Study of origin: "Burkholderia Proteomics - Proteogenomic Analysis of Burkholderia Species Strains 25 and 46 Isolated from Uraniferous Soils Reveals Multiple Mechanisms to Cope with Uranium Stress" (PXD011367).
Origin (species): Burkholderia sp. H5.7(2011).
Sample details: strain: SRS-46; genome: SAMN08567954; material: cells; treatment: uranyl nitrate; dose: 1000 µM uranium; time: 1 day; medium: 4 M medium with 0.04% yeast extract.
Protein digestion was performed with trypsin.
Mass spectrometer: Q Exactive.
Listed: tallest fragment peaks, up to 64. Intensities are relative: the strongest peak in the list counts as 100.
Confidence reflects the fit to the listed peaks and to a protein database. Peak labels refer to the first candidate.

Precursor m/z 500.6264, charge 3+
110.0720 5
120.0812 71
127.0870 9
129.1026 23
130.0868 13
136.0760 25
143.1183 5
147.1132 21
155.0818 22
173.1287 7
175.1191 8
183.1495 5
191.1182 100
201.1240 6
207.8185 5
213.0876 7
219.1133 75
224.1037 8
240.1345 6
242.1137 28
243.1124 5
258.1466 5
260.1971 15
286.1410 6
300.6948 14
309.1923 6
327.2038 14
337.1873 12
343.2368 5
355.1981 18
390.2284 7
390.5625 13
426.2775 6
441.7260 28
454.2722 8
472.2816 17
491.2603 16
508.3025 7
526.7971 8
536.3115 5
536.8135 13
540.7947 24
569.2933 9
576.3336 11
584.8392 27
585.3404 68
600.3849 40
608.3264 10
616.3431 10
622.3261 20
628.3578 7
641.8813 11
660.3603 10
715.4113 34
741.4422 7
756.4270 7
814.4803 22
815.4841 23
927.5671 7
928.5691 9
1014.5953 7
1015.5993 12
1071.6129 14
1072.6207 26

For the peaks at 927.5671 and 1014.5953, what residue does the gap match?
It works out to 87.0282, which fits serine (S) (residue mass 87.0320).

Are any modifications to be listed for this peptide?
No, nothing to report.

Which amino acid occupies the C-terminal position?
K (lysine).

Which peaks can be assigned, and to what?
a2	191.1182
b2	219.1133
immonium F	120.0812
y5	600.3849
y6	715.4113
internal PGS	242.1137
y11^2+	584.8392
y7 isotope	815.4841
y1-H2O	129.1026
y7	814.4803
internal PG	155.0818
y1	147.1132
internal LPGS	355.1981
y10	1071.6129
y5^2+	300.6948
y1-NH3	130.0868
internal PGSLVD	569.2933
internal PG-CO	127.0870
internal PGS-H2O	224.1037
y9	1014.5953
y11^3+	390.2284
y8	927.5671
internal SL-CO	173.1287
internal SL	201.1240
internal GSL-H2O	240.1345
y10^2+	536.3115
y3	343.2368
internal GSL	258.1466

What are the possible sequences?
AFLPGSLVDTRPVK
Confidence in the match: 0.99